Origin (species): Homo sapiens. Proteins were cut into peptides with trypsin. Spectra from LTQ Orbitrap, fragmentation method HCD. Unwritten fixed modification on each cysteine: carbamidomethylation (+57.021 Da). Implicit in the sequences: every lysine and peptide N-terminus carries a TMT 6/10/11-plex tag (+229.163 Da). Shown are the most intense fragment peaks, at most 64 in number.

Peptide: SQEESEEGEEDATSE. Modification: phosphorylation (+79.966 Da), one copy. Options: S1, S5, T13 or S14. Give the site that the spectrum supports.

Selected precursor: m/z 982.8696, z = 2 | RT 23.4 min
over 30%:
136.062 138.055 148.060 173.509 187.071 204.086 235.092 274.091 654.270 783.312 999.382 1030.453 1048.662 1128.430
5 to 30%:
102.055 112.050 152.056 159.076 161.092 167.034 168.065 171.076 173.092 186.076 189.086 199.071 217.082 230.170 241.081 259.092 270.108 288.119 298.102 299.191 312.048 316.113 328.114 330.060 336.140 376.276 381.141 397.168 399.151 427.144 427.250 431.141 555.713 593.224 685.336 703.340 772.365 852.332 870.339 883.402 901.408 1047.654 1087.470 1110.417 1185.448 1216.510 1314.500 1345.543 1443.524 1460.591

The modification resides on S1; written in full, S(ph)QEESEEGEEDATSE. A modification at S1 accounts for b1 at 397.168, b3 at 654.270 and b4 at 783.312, whereas one at S5 does not. The observation of b4 at 783.312, b6 at 999.382 and b7 at 1128.430 is consistent with S1 and inconsistent with T13. Localization to S1 is in line with y2 at 235.092, b4 at 783.312 and b7 at 1128.430; localization to S14 is not.

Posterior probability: 99%
Matched peaks: 783.31 [b4]; 235.09 [y2]; 1128.43 [b7]; 1030.45 [b7-H3PO4]; 999.38 [b6]; 654.27 [b3]; 187.07 [internal-EG]; 148.06 [y1]; 1216.51 [b9-H3PO4]; 230.17 [tag ion]; 852.33 [b5-H2O]; 901.41 [b6-H3PO4]; 189.09 [internal-TS]; 316.11 [internal-EEG]; 298.10 [internal-EEG-H2O]; 1185.45 [b8]; 1314.50 [b9]; 685.34 [b4-H3PO4]; 772.37 [b5-H3PO4]; 397.17 [b1]; 102.06 [immonium E]; 217.08 [y2-H2O]; 336.14 [y3]; 159.08 [internal-EG-CO]; 161.09 [internal-TS-CO]; 270.11 [internal-DAT-H2O]; 431.14 [internal-GEED]; 173.09 [internal-AT]; 1443.52 [b10]; 1087.47 [b8-H3PO4]; 427.25 [b2-H3PO4]; 1110.42 [b7-H2O]; 870.34 [b5]; 259.09 [internal-EE]; 1460.59 [b11-H3PO4]; 171.08 [internal-TS-H2O]; 241.08 [internal-EE-H2O]; 288.12 [internal-DAT]